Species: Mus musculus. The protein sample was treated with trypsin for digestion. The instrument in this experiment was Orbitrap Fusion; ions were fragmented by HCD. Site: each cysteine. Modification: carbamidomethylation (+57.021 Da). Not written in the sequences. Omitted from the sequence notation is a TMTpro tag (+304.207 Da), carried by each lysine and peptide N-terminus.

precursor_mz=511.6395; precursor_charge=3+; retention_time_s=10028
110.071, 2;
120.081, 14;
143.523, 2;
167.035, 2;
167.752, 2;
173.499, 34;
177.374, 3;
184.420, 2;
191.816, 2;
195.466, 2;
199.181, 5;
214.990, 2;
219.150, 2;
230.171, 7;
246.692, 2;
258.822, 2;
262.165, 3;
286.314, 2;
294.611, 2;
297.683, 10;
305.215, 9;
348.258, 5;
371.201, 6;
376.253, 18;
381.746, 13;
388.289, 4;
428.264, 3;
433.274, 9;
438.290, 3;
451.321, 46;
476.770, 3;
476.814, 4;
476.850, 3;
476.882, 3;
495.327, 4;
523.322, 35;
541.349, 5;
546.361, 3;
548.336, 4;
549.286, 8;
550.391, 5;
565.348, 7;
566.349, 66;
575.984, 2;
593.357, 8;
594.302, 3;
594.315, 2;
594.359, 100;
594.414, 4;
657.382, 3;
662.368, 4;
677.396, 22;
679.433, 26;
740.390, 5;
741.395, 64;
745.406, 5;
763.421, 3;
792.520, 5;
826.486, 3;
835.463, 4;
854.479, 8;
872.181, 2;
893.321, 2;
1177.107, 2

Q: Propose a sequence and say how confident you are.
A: AFAM(+15.99)IIDK, probability 0.99

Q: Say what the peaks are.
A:
* 120.081 = immonium F
* 305.215 = whole tag
* 348.258 = a1
* 376.253 = b1
* 451.321 = y1
* 495.327 = a2
* 523.322 = b2
* 548.336 = y2-H2O
* 566.349 = y2
* 594.359 = b3
* 677.396 = b4-CH4SO
* 679.433 = y3
* 741.395 = b4
* 792.520 = y4
* 826.486 = a5
* 854.479 = b5

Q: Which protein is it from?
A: Poly(rC)-binding protein 1 (Pcbp1, P60335), residues 71 to 78; it is shared, with other genes numbering 1.

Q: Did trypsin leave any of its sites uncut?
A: No, none.